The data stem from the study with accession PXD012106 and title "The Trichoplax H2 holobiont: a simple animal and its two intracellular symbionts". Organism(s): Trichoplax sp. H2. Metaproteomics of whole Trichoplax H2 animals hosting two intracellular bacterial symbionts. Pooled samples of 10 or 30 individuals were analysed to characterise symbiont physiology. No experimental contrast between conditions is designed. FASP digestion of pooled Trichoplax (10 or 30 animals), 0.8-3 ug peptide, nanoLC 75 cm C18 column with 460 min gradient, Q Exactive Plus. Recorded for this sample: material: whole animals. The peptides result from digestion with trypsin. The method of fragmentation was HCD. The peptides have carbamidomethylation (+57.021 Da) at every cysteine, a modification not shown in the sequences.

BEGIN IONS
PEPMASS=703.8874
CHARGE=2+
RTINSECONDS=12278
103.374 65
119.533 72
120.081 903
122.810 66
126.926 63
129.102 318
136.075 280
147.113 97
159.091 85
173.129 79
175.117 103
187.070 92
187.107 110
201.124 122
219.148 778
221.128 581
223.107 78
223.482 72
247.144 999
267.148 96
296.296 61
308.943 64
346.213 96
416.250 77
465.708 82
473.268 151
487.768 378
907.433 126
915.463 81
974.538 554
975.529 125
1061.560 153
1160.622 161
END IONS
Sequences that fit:
1) VFVSPGAYLGPTAK, probability 90%
PTMs: none; Molecular formula: C67H103N15O18; Theoretical neutral mass: 1405.7606 Da; Share of listed intensity explained: 72%; Bonds covered: 6 of 13; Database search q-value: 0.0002; Order not fixed by the main ion series: V1-F2, P5-L9, P11-A13
Assigned peaks: 120.081 = imm(F) | 129.102 = y1-H2O | 136.075 = imm(Y) | 147.113 = y1 | 187.107 = internal VS | 201.124 = y2-NH3 | 219.148 = a2 | 247.144 = b2 | 346.213 = b3 | 416.250 = y4 | 473.268 = y5 | 487.768 = y10 2+ | 974.538 = y10 | 1061.560 = y11 | 1160.622 = y12